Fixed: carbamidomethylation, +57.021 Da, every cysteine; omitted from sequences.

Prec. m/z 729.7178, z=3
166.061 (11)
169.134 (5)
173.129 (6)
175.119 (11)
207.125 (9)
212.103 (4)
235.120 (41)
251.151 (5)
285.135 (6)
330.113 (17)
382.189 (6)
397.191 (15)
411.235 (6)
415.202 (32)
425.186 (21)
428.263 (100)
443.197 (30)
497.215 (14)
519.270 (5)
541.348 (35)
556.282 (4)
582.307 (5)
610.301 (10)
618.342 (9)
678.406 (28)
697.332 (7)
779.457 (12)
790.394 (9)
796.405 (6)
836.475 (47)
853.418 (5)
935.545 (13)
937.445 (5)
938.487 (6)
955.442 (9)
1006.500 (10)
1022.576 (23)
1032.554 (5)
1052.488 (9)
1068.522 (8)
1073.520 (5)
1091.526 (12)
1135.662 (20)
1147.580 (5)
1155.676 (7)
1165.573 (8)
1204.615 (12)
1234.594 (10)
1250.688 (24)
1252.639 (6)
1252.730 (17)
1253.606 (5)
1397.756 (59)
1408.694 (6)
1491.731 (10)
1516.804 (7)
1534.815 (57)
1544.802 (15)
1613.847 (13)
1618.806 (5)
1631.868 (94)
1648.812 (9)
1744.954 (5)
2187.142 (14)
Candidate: [Gln->pyro-Glu]-QMSLLPHFDLSVGTHLPVGR, probability 0.99
Modified residues: cyclisation to pyroglutamate on the N-terminus | Molecular formula: C99H155N27O27S | Monoisotopic mass: 2186.1306 Da | Share of listed intensity explained: 80% | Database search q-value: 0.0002 | Protein: L-Lysine-8-amino-7-oxononanoate aminotransferase (bioK, A0ABY3ZE00) | Species: Streptomyces rimosus | Residues the ladder does not order: Q1-S3, P17-G19
Marked peaks: 175.119 y1, 428.263 y4, 541.348 y5, 678.406 y6, 779.457 y7, 836.475 y8, 935.545 y9, 1022.576 y10, 1135.662 y11, 1250.688 y12, 1397.756 y13, 1534.815 y14, 1631.868 y15, 1744.954 y16, 330.113 b3, 443.197 b4, 556.282 b5, 790.394 b7, 1052.488 b9, 1165.573 b10, 1408.694 b13, 411.235 y4-NH3, 1516.804 y14-H2O, 1613.847 y15-H2O, 425.186 b4-H2O, 1234.594 b11-H2O, 1491.731 b14-H2O, 415.202 a4, 2187.142 precursor, 207.125 internal PH-CO, 235.120 internal PH, 251.151 internal HL, 285.135 internal HF, 382.189 internal PHF, 497.215 internal PHFD, 610.301 internal PHFDL, 697.332 internal PHFDLS

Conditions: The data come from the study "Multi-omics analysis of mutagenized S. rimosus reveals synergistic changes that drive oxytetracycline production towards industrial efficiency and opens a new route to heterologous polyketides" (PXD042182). The sample was sourced from Streptomyces rimosus subsp. rimosus. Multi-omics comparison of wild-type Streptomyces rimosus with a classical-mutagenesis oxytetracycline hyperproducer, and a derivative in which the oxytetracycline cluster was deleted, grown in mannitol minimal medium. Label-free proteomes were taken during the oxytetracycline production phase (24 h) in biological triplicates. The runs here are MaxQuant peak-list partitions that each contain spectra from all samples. The sample: material: cells. Proteins were digested with trypsin. Spectrometer: Q Exactive HF. Multiply charged fragments may be listed at their singly charged m/z, since the data were charge-deconvoluted.